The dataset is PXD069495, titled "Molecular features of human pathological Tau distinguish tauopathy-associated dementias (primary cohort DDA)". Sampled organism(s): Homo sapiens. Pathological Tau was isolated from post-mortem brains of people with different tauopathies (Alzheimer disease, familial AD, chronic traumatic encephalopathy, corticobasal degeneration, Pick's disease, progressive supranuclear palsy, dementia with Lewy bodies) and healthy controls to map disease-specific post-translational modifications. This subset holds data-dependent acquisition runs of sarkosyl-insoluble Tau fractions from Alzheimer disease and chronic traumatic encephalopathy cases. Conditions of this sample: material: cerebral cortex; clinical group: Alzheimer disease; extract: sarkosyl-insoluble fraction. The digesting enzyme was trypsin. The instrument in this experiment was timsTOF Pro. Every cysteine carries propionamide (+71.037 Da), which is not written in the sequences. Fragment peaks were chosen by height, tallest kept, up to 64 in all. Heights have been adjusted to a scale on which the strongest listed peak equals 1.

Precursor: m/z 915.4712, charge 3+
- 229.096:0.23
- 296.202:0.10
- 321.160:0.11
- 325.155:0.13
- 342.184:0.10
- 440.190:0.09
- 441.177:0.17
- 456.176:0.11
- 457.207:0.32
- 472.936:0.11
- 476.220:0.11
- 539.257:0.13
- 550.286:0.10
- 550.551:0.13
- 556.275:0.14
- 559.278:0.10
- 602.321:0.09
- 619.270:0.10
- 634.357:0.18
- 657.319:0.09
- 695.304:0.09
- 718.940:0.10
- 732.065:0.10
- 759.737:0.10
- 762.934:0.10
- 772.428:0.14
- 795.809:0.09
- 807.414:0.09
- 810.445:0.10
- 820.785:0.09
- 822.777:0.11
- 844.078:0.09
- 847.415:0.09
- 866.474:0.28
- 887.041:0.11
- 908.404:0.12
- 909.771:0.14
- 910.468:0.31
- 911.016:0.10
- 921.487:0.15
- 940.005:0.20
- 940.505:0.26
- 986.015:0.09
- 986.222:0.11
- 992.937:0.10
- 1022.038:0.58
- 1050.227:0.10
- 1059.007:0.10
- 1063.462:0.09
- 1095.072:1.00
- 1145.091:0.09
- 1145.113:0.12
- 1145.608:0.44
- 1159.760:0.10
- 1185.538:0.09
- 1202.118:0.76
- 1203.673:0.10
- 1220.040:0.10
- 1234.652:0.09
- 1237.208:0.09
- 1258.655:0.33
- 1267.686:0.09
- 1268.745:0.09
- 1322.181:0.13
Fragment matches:
b2	229.096
b3-NH3	325.155
b3	342.184
b4	457.207
b5	556.275
y11²⁺	634.357
y13²⁺	772.428
y7	807.414
y15²⁺	866.474
y16²⁺	940.005
y16²⁺ 13C	940.505
y18²⁺	1095.072
y20²⁺	1202.118
y21²⁺	1258.655
y11	1267.686
Proposed sequence: NNIDVFYFSTLYPLHILFVEDGK - strong
Chemical formula: C132H190N28O36
Intensity explained: 41%
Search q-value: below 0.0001
Order not shown by the fragments: F6-Y7, S9-T10, L11-Y12, P13-I16, L17-K23